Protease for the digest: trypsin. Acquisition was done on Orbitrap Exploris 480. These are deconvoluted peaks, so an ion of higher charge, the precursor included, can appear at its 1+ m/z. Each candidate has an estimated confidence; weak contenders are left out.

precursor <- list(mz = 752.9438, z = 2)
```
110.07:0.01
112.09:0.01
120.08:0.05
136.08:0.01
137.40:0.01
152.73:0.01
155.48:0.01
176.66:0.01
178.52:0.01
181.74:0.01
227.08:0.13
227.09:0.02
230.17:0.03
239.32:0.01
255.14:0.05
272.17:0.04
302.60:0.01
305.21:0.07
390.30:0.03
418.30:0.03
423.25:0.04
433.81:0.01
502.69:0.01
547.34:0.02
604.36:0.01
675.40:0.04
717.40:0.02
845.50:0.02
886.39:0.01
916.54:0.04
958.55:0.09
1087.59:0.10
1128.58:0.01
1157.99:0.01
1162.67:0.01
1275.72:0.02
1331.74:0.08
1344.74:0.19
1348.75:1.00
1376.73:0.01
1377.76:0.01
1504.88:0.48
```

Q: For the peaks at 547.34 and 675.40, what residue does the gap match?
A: Delta = 128.06; match: glutamine (Q) (residue mass 128.06).

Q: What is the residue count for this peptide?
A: 11 residues.

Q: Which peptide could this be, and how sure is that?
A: [TMTpro]-LEQLGAFVAPR (firm, 99%)

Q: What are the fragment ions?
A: 272.17 y2 | 717.40 y7 | 958.55 y9 | 1087.59 y10 | 418.30 b1 | 547.34 b2 | 675.40 b3 | 845.50 b5 | 916.54 b6 | 1162.67 b8 | 255.14 y2-NH3 | 390.30 a1 | 1504.88 prec | 112.09 imm(R-NH3) | 120.08 imm(F) | 305.21 cleaved tag